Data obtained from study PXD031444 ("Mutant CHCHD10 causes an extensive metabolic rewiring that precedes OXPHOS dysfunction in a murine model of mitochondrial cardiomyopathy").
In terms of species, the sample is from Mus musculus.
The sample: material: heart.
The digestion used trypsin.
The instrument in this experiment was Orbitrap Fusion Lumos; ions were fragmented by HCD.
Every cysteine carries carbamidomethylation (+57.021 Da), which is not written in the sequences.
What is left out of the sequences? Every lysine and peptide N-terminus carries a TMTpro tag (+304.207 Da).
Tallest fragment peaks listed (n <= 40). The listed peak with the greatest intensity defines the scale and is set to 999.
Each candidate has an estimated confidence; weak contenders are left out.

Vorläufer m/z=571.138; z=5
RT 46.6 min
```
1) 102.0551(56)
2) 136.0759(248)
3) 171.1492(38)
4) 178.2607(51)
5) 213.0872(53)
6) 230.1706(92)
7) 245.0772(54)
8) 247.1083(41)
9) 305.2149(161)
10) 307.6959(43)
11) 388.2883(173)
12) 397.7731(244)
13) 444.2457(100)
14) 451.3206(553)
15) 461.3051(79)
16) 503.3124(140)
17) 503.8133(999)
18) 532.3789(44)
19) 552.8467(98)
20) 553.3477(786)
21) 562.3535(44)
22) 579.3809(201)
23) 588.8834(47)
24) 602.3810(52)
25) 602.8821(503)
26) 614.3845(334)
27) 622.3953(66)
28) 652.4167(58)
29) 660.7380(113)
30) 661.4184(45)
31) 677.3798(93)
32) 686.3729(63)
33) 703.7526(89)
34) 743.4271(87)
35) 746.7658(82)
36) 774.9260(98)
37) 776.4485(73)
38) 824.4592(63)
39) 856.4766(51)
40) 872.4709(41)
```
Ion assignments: 451.3206: y1 +K, 614.3845: y2 +Y, 307.6959: y2++, 743.4271: y3 +E, 872.4709: y4 +E, 774.9260: y7++ +KED, 824.4592: y8++ +V, 397.7731: b2++ +GK, 503.8133: b4++ +PD, 553.3477: b5++ +V, 602.8821: b6++ +V, 652.4167: b7++ +V, 579.3809: b8+++ +K, 622.3953: b9+++ +E, 660.7380: b10+++ +D, 703.7526: b11+++ +E, 746.7658: b12+++ +E, 213.0872: internal PD, 245.0772: internal ED, 532.3789: internal VK, 562.3535: internal KE, 661.4184: internal VKE, 677.3798: internal KED, 776.4485: internal VKED, 102.0551: imm E, 136.0759: imm Y, 305.2149: cleaved tag
Best candidate: GKPDVVVKEDEEYK
How sure: 99%
Calculated mass: 2850.6485 Da; Cleavages seen: 11 of 13; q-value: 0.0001; Protein: Acetyl-CoA acetyltransferase, mitochondrial (Acat1, Q8QZT1); Precursor neutral mass: 2850.654 Da; Order taken from the database: G1-K2, P3-D4